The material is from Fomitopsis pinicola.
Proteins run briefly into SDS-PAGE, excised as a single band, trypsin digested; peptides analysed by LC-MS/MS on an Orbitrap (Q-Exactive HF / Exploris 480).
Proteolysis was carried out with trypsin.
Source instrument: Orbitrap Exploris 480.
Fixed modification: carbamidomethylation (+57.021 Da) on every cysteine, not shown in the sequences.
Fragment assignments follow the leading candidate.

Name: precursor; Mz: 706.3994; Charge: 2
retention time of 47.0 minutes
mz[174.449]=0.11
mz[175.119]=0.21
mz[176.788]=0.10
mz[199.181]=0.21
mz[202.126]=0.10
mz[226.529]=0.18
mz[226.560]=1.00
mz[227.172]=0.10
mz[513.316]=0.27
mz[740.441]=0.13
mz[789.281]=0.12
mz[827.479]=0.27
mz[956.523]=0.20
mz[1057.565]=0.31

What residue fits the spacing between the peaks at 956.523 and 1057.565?
A gap of 101.042 fits threonine (T), residue mass 101.048.

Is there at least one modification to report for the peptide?
Negative.

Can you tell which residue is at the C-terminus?
Arginine, written R.

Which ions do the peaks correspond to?
175.119 (y(1)), 513.316 (y(4)), 740.441 (y(6)), 827.479 (y(7)), 956.523 (y(8)), 1057.565 (y(9)), 227.172 (b(2)), 199.181 (a(2))

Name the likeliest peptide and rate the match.
LLQTESNLPIQR
Est. probability: 99%

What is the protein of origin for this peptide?
Ribosome maturation protein SDO1 (FOMPIDRAFT_1026540, S8DQF2, Fomitopsis schrenkii), residues 161 to 172.

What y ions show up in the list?
y1, y4, y6, y7, y8 and y9.

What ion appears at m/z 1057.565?
m/z 1057.565 is identified as y(9), representing the last 9 residues (TESNLPIQR), charge 1+.